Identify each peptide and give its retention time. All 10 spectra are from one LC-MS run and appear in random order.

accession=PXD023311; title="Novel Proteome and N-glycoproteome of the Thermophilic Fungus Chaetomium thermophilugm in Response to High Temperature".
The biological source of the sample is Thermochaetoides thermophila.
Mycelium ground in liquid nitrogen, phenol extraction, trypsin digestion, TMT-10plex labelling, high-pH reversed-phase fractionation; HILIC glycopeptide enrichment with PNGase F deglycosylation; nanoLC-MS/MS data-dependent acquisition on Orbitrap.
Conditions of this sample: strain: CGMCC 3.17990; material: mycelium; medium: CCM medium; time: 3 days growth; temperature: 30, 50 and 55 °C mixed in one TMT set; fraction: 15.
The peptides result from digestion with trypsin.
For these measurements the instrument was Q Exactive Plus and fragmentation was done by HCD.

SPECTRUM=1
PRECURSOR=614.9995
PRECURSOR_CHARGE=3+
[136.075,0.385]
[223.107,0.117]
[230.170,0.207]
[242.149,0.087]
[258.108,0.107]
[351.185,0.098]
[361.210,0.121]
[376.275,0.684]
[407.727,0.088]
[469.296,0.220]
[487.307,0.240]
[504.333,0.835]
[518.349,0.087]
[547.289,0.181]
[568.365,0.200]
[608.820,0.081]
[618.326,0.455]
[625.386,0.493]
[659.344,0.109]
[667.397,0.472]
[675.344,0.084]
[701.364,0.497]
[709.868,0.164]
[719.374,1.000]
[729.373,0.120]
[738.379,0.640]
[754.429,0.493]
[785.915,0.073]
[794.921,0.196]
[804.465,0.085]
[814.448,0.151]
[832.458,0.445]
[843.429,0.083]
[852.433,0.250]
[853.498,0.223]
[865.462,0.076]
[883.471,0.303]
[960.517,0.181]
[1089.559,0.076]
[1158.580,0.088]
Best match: (+229.16)-MWATLQESYQK(+229.16), 99%
Peak assignments: 376.275 [y1], 504.333 [y2], 667.397 [y3], 754.429 [y4], 883.471 [y5], 361.210 [b1], 547.289 [b2], 618.326 [b3], 719.374 [b4], 832.458 [b5], 960.517 [b6], 1089.559 [b7], 487.307 [y2-NH3], 865.462 [y5-H2O], 701.364 [b4-H2O], 814.448 [b5-H2O], 1158.580 [b8-H2O], 804.465 [a5], 242.149 [LQ internal], 258.108 [QE internal], 136.075 [immonium Y], 230.170 [cleaved tag]
Retention time: 27.7 min

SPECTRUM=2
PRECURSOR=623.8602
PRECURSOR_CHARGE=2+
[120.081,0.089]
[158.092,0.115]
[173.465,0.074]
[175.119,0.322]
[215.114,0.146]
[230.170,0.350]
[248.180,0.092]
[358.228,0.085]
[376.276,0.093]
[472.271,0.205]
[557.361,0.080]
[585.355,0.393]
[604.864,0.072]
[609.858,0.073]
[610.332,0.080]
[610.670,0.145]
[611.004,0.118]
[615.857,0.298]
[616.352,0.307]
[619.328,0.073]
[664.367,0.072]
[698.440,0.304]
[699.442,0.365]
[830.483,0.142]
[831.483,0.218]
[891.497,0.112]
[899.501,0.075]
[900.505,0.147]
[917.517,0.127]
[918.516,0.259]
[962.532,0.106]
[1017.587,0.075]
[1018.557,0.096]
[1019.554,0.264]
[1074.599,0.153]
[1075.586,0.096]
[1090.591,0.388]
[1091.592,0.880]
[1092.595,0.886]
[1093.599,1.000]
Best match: (+229.16)-GANLLMSVGR, 99%
Peak assignments: 175.119 [y1], 358.228 [b2], 472.271 [b3], 585.355 [b4], 698.440 [b5], 158.092 [y1-NH3], 215.114 [y2-NH3], 557.361 [a4], 230.170 [cleaved tag]
Retention time: 23.2 min

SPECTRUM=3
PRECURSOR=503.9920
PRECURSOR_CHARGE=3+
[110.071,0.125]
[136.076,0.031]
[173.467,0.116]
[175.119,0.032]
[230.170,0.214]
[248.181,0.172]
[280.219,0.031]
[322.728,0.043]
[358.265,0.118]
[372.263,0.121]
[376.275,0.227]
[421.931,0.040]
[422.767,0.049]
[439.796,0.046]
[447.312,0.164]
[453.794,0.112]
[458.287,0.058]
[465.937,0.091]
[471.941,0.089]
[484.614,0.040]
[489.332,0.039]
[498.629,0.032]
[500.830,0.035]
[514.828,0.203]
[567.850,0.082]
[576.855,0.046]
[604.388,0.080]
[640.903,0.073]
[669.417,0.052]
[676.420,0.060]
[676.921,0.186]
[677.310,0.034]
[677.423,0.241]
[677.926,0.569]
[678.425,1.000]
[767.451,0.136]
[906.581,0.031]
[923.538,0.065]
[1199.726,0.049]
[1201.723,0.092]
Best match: (+229.16)-K(+229.16)GVYVEK(+229.16), 99%
Peak assignments: 376.275 [y1], 604.388 [y3], 767.451 [y4], 923.538 [y6], 322.728 [b2(2+)], 372.263 [b3(2+)], 906.581 [b4], 453.794 [b4(2+)], 567.850 [b6(2+)], 358.265 [y1-H2O], 136.076 [immonium Y], 230.170 [cleaved tag]
Retention time: 13.9 min

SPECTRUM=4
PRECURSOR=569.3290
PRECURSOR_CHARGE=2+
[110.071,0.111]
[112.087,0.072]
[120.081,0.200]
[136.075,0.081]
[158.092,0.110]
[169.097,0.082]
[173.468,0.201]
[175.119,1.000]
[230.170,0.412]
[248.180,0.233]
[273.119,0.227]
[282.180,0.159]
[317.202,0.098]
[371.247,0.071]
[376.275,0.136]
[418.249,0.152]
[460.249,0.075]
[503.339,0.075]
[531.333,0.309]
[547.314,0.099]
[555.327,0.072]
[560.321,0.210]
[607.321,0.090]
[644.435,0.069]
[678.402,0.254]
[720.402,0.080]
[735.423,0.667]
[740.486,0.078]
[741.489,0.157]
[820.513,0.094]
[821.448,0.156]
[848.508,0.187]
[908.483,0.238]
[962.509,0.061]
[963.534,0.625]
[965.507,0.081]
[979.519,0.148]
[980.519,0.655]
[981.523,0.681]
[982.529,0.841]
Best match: (+229.16)-STLFGIDR, 90%
Peak assignments: 175.119 [y1], 460.249 [y4], 607.321 [y5], 720.402 [y6], 821.448 [y7], 317.202 [b1], 418.249 [b2], 531.333 [b3], 678.402 [b4], 735.423 [b5], 848.508 [b6], 963.534 [b7], 158.092 [y1-NH3], 273.119 [y2-NH3], 503.339 [a3], 820.513 [a6], 560.321 [prec-H2O(2+)], 112.087 [immonium R-NH3], 120.081 [immonium F], 230.170 [cleaved tag]
Retention time: 22.8 min

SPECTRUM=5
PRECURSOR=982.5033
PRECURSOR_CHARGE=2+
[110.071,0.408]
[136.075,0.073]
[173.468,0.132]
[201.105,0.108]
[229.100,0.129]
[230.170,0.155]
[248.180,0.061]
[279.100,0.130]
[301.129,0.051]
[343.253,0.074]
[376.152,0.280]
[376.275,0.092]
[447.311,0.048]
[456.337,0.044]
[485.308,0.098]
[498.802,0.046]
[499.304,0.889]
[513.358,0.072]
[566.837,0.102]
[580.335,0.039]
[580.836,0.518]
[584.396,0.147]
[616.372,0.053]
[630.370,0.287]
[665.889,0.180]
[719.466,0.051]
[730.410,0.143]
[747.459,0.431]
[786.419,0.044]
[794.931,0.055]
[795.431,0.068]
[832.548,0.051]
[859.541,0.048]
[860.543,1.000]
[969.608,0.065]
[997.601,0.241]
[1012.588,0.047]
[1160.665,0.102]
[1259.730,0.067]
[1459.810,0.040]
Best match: (+229.16)-LLGAYLHYVAEEPME, 99%
Peak assignments: 279.100 [y2], 376.152 [y3], 343.253 [b1], 456.337 [b2], 513.358 [b3], 584.396 [b4], 747.459 [b5], 860.543 [b6], 997.601 [b7], 499.304 [b7(2+)], 1160.665 [b8], 580.836 [b8(2+)], 1259.730 [b9], 630.370 [b9(2+)], 665.889 [b10(2+)], 1459.810 [b11], 730.410 [b11(2+)], 794.931 [b12(2+)], 719.466 [a5], 832.548 [a6], 969.608 [a7], 201.105 [PM-CO internal], 229.100 [PM internal], 301.129 [HY internal], 110.071 [immonium H], 136.075 [immonium Y], 230.170 [cleaved tag], 795.431 [b12(2+) 13C]
Retention time: 33.8 min

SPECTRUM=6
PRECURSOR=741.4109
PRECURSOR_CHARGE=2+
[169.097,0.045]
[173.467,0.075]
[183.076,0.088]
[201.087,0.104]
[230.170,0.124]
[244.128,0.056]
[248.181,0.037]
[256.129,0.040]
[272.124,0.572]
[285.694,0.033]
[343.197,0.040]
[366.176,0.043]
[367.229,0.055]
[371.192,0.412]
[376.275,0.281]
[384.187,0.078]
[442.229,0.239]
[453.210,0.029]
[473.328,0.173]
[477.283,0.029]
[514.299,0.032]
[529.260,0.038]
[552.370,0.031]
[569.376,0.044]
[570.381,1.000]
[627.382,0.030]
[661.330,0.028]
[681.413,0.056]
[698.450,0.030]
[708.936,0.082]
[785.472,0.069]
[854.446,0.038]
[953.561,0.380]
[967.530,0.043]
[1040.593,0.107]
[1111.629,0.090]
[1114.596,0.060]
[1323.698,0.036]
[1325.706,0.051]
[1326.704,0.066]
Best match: (+42.01)-SAAVASPASQPPK(+229.16), 99%
Peak assignments: 376.275 [y1], 473.328 [y2], 570.381 [y3], 785.472 [y5], 953.561 [y7], 477.283 [y7(2+)], 1040.593 [y8], 1111.629 [y9], 201.087 [b2], 272.124 [b3], 371.192 [b4], 442.229 [b5], 529.260 [b6], 552.370 [y3-H2O], 681.413 [y4-NH3], 183.076 [b2-H2O], 244.128 [a3], 343.197 [a4], 169.097 [PA internal], 256.129 [ASP internal], 384.187 [PASQ internal], 230.170 [cleaved tag]
Retention time: 13.8 min

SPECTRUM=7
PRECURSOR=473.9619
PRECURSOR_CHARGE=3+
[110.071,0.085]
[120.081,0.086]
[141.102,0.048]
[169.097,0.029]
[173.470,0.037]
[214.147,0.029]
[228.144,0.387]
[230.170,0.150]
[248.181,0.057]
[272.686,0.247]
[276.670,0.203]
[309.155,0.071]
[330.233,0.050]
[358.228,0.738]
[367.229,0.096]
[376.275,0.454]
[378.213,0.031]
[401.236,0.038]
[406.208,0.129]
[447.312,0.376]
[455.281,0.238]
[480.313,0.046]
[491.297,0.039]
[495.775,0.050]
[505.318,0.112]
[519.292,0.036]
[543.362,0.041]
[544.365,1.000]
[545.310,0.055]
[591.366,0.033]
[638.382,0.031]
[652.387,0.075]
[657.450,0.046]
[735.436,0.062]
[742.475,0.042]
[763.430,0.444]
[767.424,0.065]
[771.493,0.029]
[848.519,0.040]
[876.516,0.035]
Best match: (+229.16)-GAPPPNLPAK(+229.16), 99%
Peak assignments: 376.275 [y1], 447.312 [y2], 544.365 [y3], 272.686 [y3(2+)], 657.450 [y4], 771.493 [y5], 358.228 [b2], 455.281 [b3], 763.430 [b6], 876.516 [b7], 330.233 [a2], 735.436 [a6], 848.519 [a7], 141.102 [AP-CO internal], 169.097 [AP internal], 309.155 [PPN internal], 406.208 [PPPN internal], 519.292 [PPPNL internal], 230.170 [cleaved tag]
Retention time: 15.3 min

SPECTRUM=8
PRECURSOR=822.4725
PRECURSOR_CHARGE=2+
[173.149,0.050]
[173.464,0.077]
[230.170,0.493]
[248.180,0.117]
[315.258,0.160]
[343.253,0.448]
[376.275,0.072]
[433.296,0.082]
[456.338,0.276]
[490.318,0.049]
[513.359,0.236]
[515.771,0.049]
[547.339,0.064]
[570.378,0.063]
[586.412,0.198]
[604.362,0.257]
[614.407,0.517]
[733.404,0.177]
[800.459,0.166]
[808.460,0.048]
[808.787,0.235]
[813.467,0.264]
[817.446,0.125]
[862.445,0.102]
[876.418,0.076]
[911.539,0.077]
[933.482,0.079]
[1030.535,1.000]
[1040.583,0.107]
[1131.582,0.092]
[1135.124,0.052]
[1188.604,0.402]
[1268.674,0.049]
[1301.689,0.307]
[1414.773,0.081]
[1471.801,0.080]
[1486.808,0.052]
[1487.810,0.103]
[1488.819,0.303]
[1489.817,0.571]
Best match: (+229.16)-LLGTPAEEGGGGK(+229.16), 99%
Peak assignments: 376.275 [y1], 433.296 [y2], 490.318 [y3], 547.339 [y4], 604.362 [y5], 733.404 [y6], 862.445 [y7], 933.482 [y8], 1030.535 [y9], 515.771 [y9(2+)], 1131.582 [y10], 1188.604 [y11], 1301.689 [y12], 343.253 [b1], 456.338 [b2], 513.359 [b3], 614.407 [b4], 911.539 [b7], 1040.583 [b8], 1268.674 [b12], 315.258 [a1], 586.412 [a4], 813.467 [prec-H2O(2+)], 230.170 [cleaved tag]
Retention time: 19.3 min

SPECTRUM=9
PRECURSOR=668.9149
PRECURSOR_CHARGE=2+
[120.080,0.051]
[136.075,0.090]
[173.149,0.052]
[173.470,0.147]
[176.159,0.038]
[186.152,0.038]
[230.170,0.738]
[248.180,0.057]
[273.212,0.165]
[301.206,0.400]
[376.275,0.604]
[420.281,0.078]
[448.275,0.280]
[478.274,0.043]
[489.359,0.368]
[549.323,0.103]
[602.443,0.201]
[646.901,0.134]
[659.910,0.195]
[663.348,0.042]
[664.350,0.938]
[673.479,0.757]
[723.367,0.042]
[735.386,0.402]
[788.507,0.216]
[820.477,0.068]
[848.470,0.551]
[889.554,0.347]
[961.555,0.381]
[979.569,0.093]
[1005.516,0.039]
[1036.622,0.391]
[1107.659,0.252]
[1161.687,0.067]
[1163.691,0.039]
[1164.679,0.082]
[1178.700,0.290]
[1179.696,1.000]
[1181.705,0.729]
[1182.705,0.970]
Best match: (+229.16)-AFTDALLK(+229.16), 99%
Peak assignments: 376.275 [y1], 489.359 [y2], 602.443 [y3], 673.479 [y4], 788.507 [y5], 889.554 [y6], 1036.622 [y7], 301.206 [b1], 448.275 [b2], 549.323 [b3], 664.350 [b4], 735.386 [b5], 848.470 [b6], 961.555 [b7], 273.212 [a1], 420.281 [a2], 820.477 [a6], 659.910 [prec-H2O(2+)], 120.080 [immonium F], 230.170 [cleaved tag]
Retention time: 27.5 min

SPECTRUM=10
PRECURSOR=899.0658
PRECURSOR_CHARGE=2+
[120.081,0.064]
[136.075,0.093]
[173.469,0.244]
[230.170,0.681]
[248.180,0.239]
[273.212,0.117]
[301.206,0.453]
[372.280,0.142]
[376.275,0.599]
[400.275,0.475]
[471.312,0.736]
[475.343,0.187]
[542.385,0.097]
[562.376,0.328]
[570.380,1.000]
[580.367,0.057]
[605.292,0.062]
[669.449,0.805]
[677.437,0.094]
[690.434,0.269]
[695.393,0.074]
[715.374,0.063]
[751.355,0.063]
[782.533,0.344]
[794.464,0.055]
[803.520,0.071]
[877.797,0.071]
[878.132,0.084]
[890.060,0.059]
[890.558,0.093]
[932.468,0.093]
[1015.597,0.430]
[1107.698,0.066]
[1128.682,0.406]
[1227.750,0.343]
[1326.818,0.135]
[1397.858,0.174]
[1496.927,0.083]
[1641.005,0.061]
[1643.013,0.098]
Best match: (+229.16)-AVAVVIDPIQSVK(+229.16), 98%
Peak assignments: 376.275 [y1], 475.343 [y2], 562.376 [y3], 690.434 [y4], 803.520 [y5], 1015.597 [y7], 1128.682 [y8], 1227.750 [y9], 1326.818 [y10], 1397.858 [y11], 1496.927 [y12], 301.206 [b1], 400.275 [b2], 471.312 [b3], 570.380 [b4], 669.449 [b5], 782.533 [b6], 1107.698 [b9], 273.212 [a1], 372.280 [a2], 542.385 [a4], 890.060 [prec-H2O(2+)], 890.558 [prec-NH3(2+)], 230.170 [cleaved tag]
Retention time: 27.9 min